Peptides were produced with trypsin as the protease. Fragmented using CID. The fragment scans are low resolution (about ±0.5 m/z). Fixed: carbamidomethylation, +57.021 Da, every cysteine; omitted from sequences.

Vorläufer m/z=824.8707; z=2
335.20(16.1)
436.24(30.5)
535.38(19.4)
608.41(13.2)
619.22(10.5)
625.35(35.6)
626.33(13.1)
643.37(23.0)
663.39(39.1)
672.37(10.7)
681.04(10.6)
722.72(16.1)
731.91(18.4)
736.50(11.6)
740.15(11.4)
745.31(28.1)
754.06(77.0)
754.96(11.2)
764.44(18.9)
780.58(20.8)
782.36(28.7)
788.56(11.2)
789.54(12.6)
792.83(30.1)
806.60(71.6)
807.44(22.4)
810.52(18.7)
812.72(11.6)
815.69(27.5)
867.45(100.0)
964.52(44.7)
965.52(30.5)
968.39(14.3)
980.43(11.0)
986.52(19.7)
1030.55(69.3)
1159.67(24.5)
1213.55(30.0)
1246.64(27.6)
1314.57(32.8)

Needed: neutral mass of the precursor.
1647.727 Da, where the mass equals 2 times (m/z − 1.00728).

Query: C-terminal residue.
K, lysine.

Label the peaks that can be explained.
y3 +STK 335.20; y4 +T 436.24; y5 +V 535.38; y6 +Q 663.39; y7 +F 810.52; y8 +G 867.45; y9 +Y 1030.55; y10 +E 1159.67; y11 +S 1246.64; y13²⁺ +SE 731.91; b6 619.22; b7 +Y 782.36; b9 +GF 986.52; b11 +QV 1213.55; b12 +T 1314.57; b9-H2O 968.39

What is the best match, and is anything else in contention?
DASESEYGFQVTSTK
Confidence in the match: 0.99

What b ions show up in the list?
b6, b7, b9, b11 and b12.

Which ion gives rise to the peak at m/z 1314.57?
m/z 1314.57 = b12; the first 12 residues (DASESEYGFQVT), charge 1+.

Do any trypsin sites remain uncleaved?
There are none.